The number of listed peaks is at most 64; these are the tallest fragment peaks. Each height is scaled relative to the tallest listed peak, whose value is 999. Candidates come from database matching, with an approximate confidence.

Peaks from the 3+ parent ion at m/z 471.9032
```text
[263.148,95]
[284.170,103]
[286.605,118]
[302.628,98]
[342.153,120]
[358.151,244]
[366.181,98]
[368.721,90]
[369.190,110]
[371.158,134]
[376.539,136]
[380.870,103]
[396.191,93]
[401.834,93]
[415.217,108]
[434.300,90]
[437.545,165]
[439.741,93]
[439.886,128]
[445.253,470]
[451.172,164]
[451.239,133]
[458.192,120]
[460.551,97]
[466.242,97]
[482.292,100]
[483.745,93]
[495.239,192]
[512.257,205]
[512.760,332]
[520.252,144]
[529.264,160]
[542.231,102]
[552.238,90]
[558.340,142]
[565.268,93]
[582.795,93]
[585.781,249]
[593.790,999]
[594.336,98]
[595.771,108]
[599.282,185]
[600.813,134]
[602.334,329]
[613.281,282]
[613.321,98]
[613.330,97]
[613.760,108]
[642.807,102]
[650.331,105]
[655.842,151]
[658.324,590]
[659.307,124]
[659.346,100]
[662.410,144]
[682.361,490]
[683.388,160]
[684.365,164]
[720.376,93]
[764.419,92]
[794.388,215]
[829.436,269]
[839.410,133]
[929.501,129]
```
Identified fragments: 682.361 y6, 829.436 y7 +F, 415.217 y7(2+), 483.745 y8(2+) +H, 512.257 y9(2+) +G, 593.790 y10(2+) +Y, 650.331 y11(2+) +I, 342.153 internal-GHF, 358.151 internal-YGH
Candidates:
  NIYGHFAEHLGR	99%
Modifications: none
Intensity explained: 24%
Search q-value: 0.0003
Protein: non-reducing end alpha-L-arabinofuranosidase (NU08_0719, A0A444W2F0)
Residues: 40-51

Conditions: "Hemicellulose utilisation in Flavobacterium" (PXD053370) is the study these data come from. organism=Flavobacterium sp. F52. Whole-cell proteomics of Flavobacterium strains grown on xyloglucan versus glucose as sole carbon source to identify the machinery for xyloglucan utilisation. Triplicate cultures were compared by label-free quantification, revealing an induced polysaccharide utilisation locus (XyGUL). Sample conditions: strain: DSM2064 (UW101); material: whole cells; medium: minimal A medium with xyloglucan. Peptides were generated by digestion with trypsin. Instrument = Orbitrap Fusion.